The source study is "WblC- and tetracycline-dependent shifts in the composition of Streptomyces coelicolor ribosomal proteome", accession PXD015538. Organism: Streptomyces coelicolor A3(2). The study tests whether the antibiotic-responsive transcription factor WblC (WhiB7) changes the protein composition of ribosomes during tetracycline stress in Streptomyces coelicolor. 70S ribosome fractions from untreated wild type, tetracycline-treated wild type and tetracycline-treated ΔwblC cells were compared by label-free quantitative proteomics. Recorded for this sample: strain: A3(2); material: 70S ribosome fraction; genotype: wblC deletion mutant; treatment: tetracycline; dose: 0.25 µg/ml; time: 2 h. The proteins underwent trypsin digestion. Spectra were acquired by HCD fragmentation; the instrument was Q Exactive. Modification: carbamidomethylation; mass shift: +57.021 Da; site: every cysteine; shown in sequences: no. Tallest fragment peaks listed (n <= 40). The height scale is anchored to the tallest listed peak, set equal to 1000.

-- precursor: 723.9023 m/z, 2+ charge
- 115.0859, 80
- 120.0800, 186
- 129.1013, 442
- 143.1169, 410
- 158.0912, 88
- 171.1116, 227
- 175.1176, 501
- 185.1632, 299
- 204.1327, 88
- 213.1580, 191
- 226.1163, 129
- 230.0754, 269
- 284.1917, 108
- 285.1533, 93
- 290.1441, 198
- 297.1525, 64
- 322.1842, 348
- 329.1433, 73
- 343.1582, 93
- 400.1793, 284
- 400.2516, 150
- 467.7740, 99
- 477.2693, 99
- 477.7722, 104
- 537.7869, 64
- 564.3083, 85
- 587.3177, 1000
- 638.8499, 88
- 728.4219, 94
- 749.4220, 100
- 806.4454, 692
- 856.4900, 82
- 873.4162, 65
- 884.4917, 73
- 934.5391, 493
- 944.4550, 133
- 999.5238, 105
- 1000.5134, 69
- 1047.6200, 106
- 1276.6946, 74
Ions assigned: 175.1176 y1+; 322.1842 y2+; 564.3083 y4+; 749.4220 y6+; 806.4454 y7+; 934.5391 y8+; 467.7740 y8++; 1047.6200 y9+; 1276.6946 y11+; 638.8499 y11++; 171.1116 b2+; 285.1533 b3+; 400.1793 b4+; 158.0912 y1-NH3+; 143.1169 a2+; 230.0754 int. ND; 329.1433 int. VND; 343.1582 int. NDI; 120.0800 imm. F
Likeliest peptide: AVNDIKGGKIEFR
Confidence: confident, 99%
Mods: none; Chemical formula: C64H107N19O19; Calculated monoisotopic mass: 1445.7991 Da; Mass error: -6.2 ppm; Matched intensity: 54%; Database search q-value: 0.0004; From protein: Large ribosomal subunit protein uL1 (rplA, P48950); Position in protein: 152-164; Taxon: Streptomyces coelicolor; Stretches of unproven order: A1-V2, G8-K9, I10-E11